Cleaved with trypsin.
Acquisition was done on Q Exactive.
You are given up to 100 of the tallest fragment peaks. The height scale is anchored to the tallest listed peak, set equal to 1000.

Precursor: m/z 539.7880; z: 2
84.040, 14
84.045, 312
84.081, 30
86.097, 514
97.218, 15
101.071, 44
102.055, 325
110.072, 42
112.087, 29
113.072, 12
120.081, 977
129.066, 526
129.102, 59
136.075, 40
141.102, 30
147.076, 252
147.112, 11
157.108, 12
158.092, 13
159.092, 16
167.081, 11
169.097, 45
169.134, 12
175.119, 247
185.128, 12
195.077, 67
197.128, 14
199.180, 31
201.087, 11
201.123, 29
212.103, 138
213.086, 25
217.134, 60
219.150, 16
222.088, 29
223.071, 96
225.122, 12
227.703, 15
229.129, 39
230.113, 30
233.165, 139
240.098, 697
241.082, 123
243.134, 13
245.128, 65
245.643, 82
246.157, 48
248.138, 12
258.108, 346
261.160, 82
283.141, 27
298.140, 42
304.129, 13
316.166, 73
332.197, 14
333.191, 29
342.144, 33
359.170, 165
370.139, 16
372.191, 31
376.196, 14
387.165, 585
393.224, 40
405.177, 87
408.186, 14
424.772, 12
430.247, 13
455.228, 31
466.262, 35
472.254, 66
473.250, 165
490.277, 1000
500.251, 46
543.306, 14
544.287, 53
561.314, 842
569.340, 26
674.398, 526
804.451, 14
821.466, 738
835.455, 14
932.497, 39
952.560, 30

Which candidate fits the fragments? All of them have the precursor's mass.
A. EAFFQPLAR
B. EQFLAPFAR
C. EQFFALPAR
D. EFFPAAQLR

It's B: EQFLAPFAR. The b and y ions that match come to 3 for A, 10 for B, 6 for C and 1 for D.

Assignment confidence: almost certain
Assignments: 84.045 = immonium E-H2O; 86.097 = immonium L/I; 101.071 = immonium Q; 102.055 = a1; 112.087 = immonium R-NH3; 120.081 = immonium F; 141.102 = AP-CO internal; 157.108 = y1-H2O; 158.092 = y1-NH3; 169.097 = AP internal; 175.119 = y1; 185.128 = LA internal; 217.134 = PF-CO internal; 229.129 = y2-NH3; 230.113 = a2; 233.165 = FL-CO internal; 240.098 = b2-H2O; 241.082 = b2-NH3; 245.128 = PF internal; 245.643 = y4 2+; 246.157 = y2; 258.108 = b2; 261.160 = FL internal; 316.166 = APF internal; 332.197 = FLA internal; 376.196 = y3-NH3; 387.165 = b3-H2O; 393.224 = y3; 405.177 = b3; 473.250 = y4-NH3; 490.277 = y4; 500.251 = b4-H2O; 544.287 = y5-NH3; 561.314 = y5; 674.398 = y6; 821.466 = y7; 932.497 = y8-NH3